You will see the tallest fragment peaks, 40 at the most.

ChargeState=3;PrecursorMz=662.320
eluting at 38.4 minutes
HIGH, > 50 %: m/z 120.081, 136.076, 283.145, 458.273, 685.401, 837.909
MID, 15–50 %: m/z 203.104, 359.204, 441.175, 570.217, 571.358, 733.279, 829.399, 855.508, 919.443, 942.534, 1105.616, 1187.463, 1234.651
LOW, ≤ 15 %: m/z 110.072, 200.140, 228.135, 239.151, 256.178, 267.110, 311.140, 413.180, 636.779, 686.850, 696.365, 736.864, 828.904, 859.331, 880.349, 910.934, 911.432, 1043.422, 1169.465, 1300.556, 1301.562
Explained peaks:
| m/z | ion |
|---|---|
| 458.273 | y(4) |
| 283.145 | a(2) |
| 120.081 | immonium F |
| 685.401 | y(6) |
| 136.076 | immonium Y |
| 837.909 | y(15)^2+ |
| 571.358 | y(5) |
| 1187.463 | b(10) |
| 359.204 | y(3) |
| 942.534 | y(9) |
| 919.443 | y(16)^2+ |
| 1234.651 | y(11) |
| 829.399 | y(15)-17^2+ |
| 855.508 | y(8) |
| 203.104 | y(2) |
| 441.175 | int(SSEH) |
| 311.140 | b(2) |
| 200.140 | int(LN-28) |
| 267.110 | int(EH) |
| 880.349 | b(7) |
| 110.072 | immonium H |
| 911.432 | y(16)-17^2+ isotope |
| 1169.465 | b(10)-18 |
| 828.904 | y(15)-18^2+ |
| 1301.562 | b(11) isotope |
| 1300.556 | b(11) |
| 256.178 | int(VR) |
| 228.135 | int(LN) |
| 1043.422 | b(8) |
| 910.934 | y(16)-17^2+ |
Leading candidate: FYSSEHEYSGLNIVRPS (confident)
Formula: C89H129N23O29 | Theoretical neutral mass: 1983.9327 Da | Share of listed intensity explained: 85% | Bonds covered: 12 of 16

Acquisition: The origin of the sample is Homo sapiens. Frag. method: HCD.